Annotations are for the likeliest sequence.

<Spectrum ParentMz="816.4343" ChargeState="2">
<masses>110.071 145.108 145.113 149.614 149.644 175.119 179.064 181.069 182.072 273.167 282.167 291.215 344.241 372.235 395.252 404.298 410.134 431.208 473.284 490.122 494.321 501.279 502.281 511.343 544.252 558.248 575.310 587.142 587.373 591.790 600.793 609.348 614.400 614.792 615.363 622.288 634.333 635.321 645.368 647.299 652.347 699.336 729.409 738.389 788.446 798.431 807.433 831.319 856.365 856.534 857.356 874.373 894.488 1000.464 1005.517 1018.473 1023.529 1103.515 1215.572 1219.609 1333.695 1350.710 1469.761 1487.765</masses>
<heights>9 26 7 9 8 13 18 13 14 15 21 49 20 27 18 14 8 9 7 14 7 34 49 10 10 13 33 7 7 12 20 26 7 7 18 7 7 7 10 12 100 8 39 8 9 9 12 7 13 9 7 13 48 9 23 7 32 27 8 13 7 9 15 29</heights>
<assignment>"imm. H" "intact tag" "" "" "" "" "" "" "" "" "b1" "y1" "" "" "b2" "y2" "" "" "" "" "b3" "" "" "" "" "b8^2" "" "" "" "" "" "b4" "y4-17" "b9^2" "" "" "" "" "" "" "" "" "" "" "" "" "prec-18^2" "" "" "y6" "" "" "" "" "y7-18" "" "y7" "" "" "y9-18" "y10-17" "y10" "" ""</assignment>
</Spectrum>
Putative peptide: [iTRAQ4plex]-HLVDEPQNLIK[iTRAQ4plex] with a calcium ion in place of two protons (+37.947 Da); the site is not settled
ID confidence: probable, 90%
From protein: Albumin (ALB, P02769) | Protein positions: 402-412 | Neutral mass: 1630.854 Da

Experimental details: The sample is from Mus musculus. Experimental condition: material: sperm; itraq mix: Cmtm4 knockout and wild type. Peptides were produced with trypsin as the protease. Instrument of acquisition: Q Exactive.